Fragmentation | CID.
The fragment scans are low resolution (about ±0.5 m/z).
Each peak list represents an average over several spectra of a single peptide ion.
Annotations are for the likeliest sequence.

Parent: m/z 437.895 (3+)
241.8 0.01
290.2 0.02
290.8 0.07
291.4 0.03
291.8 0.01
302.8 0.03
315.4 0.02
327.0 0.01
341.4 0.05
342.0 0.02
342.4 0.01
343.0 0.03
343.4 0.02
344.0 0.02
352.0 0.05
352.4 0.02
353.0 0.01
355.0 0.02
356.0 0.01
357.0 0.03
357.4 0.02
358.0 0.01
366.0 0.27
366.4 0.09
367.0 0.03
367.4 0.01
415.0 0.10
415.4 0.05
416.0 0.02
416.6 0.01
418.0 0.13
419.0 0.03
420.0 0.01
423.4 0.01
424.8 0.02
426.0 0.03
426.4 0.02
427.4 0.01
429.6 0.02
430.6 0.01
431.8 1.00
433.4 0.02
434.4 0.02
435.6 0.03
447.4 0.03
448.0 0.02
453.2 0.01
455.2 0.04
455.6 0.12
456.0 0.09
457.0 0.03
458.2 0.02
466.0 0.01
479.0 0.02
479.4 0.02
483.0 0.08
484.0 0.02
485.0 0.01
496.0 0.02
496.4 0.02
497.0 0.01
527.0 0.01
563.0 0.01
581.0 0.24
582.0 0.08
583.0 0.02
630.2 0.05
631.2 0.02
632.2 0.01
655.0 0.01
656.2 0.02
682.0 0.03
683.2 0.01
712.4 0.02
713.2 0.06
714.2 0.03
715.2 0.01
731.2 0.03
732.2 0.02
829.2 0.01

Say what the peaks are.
{"y3": 418.0, "y4": 581.0, "y6^2+": 415.0, "b4": 355.0, "b6": 630.2, "b7": 731.2, "b7^2+": 366.0, "b7-18": 713.2, "precursor-18^3+": 431.8, "y3 iso1": 419.0, "y4 iso1": 582.0, "b6 iso1": 631.2, "b7 iso1": 732.2}

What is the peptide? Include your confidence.
IGAIQFTYDQR
Chance of being right: 98%

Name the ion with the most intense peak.
The peak at m/z 431.8 is the ion precursor-18^3+, which here means the whole peptide after loss of water.

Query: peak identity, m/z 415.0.
The ion observed at m/z 415.0 is y6^2+. It represents the last 6 residues (FTYDQR), charge 2+.